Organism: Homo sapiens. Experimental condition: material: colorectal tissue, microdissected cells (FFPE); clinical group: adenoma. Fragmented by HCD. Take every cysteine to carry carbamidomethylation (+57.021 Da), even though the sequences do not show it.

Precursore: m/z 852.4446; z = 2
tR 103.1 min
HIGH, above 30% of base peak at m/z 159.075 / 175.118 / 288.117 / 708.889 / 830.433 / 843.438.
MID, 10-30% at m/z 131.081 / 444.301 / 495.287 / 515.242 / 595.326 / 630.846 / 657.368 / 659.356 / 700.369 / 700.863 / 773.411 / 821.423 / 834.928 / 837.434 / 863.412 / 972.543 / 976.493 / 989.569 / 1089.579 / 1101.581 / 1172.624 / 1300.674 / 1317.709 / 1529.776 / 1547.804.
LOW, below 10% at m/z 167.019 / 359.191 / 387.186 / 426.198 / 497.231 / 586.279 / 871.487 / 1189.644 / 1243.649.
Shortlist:
* SAEVGAAETTLTELRR, 99%
Molecular formula: C70H122N22O27 | Error: -6.1 ppm | Share of listed intensity explained: 80% | From protein: Keratin, type I cytoskeletal 18 (KRT18, P05783) | Protein positions: 286-301 | Residues the ladder does not order: S1-A2, T9-E13, L14-R15
Peak annotations:
131.08  a2
159.08  b2
175.12  y1
288.12  b3
359.19  a4
387.19  b4
426.20  b5-H2O
444.30  y3
495.29  y8++
497.23  b6-H2O
515.24  b6
586.28  b7
595.33  y10++
630.85  y11++
657.37  y5-NH3
659.36  y12++
700.37  y13-NH3++
708.89  y13++
773.41  y14++
843.44  precursor-H2O++
871.49  y7-NH3
972.54  y8-NH3
989.57  y8
1101.58  y9-NH3
1172.62  y10-NH3
1189.64  y10
1243.65  y11-NH3
1300.67  y12-NH3
1317.71  y12
1529.78  b15